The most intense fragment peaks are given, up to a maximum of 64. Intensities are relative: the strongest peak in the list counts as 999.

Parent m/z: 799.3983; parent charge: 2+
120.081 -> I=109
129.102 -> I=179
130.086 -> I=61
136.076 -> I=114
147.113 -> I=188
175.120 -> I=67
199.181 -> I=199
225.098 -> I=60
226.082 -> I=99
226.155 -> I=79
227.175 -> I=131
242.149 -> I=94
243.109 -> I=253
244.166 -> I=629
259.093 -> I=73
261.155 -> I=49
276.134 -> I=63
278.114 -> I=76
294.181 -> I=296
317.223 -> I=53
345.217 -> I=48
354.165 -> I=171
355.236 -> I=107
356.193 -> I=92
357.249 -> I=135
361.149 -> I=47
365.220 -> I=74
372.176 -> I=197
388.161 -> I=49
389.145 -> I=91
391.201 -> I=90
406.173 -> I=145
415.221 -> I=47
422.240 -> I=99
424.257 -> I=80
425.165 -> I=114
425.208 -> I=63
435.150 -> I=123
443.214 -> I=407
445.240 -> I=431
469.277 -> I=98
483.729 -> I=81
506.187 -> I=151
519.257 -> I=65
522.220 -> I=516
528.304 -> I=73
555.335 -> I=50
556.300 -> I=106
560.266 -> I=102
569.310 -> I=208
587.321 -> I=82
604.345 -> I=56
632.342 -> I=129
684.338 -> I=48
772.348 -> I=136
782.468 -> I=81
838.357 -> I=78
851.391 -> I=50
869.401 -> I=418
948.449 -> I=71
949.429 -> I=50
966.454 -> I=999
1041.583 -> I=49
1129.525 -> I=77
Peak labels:
  129.102 y(1)-18
  130.086 y(1)-17
  136.076 Y immonium
  147.113 y(1)
  199.181 a(2)
  227.175 b(2)
  261.155 y(2)
  355.236 b(3)
  356.193 int LQN
  406.173 int QNY
  425.165 int PPDD
  445.240 y(4)
  469.277 b(4)
  483.729 y(9)^2+
  519.257 int LQNY
  522.220 int PPPDD
  560.266 y(5)
  604.345 a(5)
  632.342 b(5)
  772.348 y(7)
  851.391 y(8)-18
  869.401 y(8)
  948.449 y(9)-18
  949.429 y(9)-17
  966.454 y(9)
  1129.525 y(10)
Peptide call: LLQNYPPPDDPSNK (firm)
Modified residues: none
Calculated mass: 1596.7784 Da
Mass error: +2.3 ppm
From protein: AP-2 complex subunit alpha (apa-2, Q22601)
Organism: Caenorhabditis elegans
Precursor neutral mass: 1596.782 Da

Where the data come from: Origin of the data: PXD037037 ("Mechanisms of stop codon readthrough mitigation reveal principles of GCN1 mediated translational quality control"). Organisms in this study: Caenorhabditis elegans and Homo sapiens. The digest was prepared with trypsin. Acquired on Q Exactive HF with HCD.